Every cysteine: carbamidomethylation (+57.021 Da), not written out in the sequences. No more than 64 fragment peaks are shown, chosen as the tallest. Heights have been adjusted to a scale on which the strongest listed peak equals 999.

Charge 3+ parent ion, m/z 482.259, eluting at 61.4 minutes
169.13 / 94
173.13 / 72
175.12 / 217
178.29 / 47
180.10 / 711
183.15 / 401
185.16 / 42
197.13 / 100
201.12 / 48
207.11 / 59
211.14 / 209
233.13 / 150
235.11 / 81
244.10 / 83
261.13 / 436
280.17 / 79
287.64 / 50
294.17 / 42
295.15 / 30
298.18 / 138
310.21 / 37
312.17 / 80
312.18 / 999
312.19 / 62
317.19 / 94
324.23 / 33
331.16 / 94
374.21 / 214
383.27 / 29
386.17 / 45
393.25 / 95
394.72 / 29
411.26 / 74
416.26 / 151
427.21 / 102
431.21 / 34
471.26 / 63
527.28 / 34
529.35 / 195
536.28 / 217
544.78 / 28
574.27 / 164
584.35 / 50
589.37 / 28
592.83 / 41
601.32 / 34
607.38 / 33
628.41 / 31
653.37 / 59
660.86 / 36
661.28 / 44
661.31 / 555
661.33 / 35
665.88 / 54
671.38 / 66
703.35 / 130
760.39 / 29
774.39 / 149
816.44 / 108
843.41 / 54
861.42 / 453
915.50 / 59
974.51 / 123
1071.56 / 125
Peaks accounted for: 175.12 (y(1) +R), 312.18 (y(2) +H), 427.21 (y(3) +D), 574.27 (y(4) +F), 287.64 (y(4) 2+), 661.31 (y(5) +S), 331.16 (y(5) 2+), 774.39 (y(6) +L), 861.42 (y(7) +S), 431.21 (y(7) 2+), 974.51 (y(8) +I), 1071.56 (y(9) +P), 536.28 (y(9) 2+), 592.83 (y(10) 2+ +L), 261.13 (b(2) +LM(ox)), 374.21 (b(3) +L), 471.26 (b(4) +P), 584.35 (b(5) +I), 671.38 (b(6) +S), 294.17 (y(2)-H2O), 295.15 (y(2)-NH3), 843.41 (y(7)-H2O), 527.28 (y(9)-H2O 2+), 197.13 (b(2)-CH4SO), 310.21 (b(3)-CH4SO), 607.38 (b(6)-CH4SO), 653.37 (b(6)-H2O), 233.13 (a(2)), 173.13 (IS-CO internal), 183.15 (LP-CO internal), 201.12 (IS internal), 207.11 (SF-CO internal), 211.14 (LP internal), 235.11 (SF internal), 280.17 (PIS-H2O internal), 298.18 (PIS internal), 324.23 (LPI internal), 411.26 (LPIS internal)
Call: LM(ox)LPISLSFDHR [99%]
Modified residues: oxidation on M2 | Chemical formula: C65H105N17O18S | Share of listed intensity explained: 71% | Bond coverage: 10 of 11 | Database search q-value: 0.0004 | From protein: Dihydrolipoyllysine-residue acetyltransferase component of pyruvate dehydrogenase complex (aceF, P06959) | Organism: Escherichia coli | Precursor neutral mass: 1443.755 Da | Order taken from the database: L1-M2

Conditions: Biological source: Escherichia coli. The study develops and validates false-discovery-rate estimation for protein-protein interactions identified by crosslinking mass spectrometry in E. coli. In this dataset, complexes affinity-purified from E. coli K12 strains with endogenously SPA-tagged RpoB, NusG or YacL were crosslinked with the photoactivatable crosslinker sulfo-SDA. Crosslinked peptides were separated by size exclusion and acquired per fraction in duplicate injections to map the binding site of YacL on RNA polymerase. Protease used: trypsin. Instrument: Orbitrap Fusion Lumos.